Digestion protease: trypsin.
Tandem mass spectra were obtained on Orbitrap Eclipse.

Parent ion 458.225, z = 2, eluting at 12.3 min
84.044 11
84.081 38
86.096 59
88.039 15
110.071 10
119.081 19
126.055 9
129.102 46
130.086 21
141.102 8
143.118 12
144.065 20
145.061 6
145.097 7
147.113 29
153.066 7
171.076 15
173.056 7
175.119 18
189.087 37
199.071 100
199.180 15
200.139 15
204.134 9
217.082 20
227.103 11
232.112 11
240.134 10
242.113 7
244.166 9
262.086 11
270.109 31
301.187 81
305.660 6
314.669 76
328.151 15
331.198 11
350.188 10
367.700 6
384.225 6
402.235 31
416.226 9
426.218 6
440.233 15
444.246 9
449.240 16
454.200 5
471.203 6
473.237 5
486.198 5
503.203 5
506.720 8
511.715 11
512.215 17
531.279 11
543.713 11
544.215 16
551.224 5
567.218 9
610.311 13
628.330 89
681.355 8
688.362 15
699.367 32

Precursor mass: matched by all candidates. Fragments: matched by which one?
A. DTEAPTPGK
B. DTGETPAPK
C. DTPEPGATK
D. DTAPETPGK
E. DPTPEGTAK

Which one? D, DTAPETPGK.

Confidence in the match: secure
Identified fragments: {"immonium E-H2O": 84.044, "immonium K-NH3": 84.081, "a1": 88.039, "y1-H2O": 129.102, "y1-NH3": 130.086, "y1": 147.113, "a2": 189.087, "b2-H2O": 199.071, "y2": 204.134, "b2": 217.082, "internal PE": 227.103, "b3-H2O": 270.109, "y3": 301.187, "y6-H2O^2": 305.660, "y6^2": 314.669, "internal PET": 328.151, "y7^2": 350.188, "y4-H2O": 384.225, "y4": 402.235, "y5": 531.279, "y6": 628.330, "y7-H2O": 681.355, "y7": 699.367}